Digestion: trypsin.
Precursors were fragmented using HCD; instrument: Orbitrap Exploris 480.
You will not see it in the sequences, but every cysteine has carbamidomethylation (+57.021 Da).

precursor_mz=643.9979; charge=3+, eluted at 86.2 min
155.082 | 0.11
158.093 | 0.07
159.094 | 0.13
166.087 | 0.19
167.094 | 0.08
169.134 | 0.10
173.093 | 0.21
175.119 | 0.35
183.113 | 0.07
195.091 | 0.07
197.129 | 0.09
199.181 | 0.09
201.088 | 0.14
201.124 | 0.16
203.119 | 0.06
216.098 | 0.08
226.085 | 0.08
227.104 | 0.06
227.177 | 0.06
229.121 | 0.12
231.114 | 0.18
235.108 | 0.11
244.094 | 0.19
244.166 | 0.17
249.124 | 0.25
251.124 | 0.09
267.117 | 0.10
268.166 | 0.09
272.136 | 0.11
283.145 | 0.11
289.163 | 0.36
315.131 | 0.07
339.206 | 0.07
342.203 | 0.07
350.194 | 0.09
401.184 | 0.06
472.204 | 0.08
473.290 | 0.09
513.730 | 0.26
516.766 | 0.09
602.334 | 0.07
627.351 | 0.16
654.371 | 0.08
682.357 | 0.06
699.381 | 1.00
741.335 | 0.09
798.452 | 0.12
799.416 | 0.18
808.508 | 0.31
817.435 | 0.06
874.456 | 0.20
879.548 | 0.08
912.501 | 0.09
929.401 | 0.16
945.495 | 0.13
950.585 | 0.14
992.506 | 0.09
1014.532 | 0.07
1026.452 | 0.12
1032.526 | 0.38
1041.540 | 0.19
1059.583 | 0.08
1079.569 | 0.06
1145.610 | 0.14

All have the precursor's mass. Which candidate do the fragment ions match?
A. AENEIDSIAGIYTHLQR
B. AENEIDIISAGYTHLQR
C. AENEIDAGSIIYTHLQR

B. Matching b and y ions: 5 for A, 10 for B and 5 for C.

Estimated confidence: 99%
Fragment annotation: 158.093 (y1-NH3) | 173.093 (a2) | 175.119 (y1) | 201.088 (b2) | 216.098 (internal-SAG) | 315.131 (b3) | 342.203 (internal-IDI) | 472.204 (internal-NEID) | 516.766 (y9^2) | 654.371 (y5) | 817.435 (y6) | 874.456 (y7) | 945.495 (y8) | 1032.526 (y9) | 1145.610 (y10)